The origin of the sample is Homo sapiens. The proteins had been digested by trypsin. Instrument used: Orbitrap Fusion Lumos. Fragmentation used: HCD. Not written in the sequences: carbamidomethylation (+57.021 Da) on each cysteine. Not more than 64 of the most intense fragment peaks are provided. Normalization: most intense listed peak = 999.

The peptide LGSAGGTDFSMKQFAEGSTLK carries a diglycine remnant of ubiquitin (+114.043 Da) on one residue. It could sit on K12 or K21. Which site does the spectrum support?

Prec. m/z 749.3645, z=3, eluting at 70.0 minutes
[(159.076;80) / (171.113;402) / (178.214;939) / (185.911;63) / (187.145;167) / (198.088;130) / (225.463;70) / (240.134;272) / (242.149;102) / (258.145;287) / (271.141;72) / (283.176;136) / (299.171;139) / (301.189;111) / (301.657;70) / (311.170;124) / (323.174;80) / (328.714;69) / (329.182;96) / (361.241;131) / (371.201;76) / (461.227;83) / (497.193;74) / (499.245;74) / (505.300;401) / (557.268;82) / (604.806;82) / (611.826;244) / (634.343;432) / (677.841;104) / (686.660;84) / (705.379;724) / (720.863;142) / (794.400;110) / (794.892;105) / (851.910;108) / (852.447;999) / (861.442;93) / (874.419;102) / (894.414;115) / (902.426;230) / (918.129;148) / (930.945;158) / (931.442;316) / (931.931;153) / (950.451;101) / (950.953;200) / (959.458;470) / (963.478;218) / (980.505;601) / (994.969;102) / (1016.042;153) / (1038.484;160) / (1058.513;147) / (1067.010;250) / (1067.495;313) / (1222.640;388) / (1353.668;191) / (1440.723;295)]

The site of modification is K12; the peptide is LGSAGGTDFSMK(gg)QFAEGSTLK. Supporting ion data: y7 at 705.379, y8 at 852.447 and y9 at 980.505. Fit: K12, not K21.

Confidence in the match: 99%
Ions assigned:
159.076 internal-SA
171.113 b2
240.134 b3-H2O
258.145 b3
301.189 a4
311.170 b4-H2O
329.182 b4
361.241 y3
505.300 y5
611.826 y10²⁺
634.343 y6
705.379 y7
720.863 y12²⁺
794.400 y13²⁺
851.910 y14²⁺
852.447 y8
902.426 y15²⁺
930.945 y16²⁺
931.442 y16²⁺ 13C
950.451 y17-H2O²⁺
950.953 y17-NH3²⁺
959.458 y17²⁺
963.478 y9-NH3
980.505 y9
994.969 y18²⁺
1038.484 y19²⁺
1067.010 y20²⁺
1222.640 y10
1353.668 y11
1440.723 y12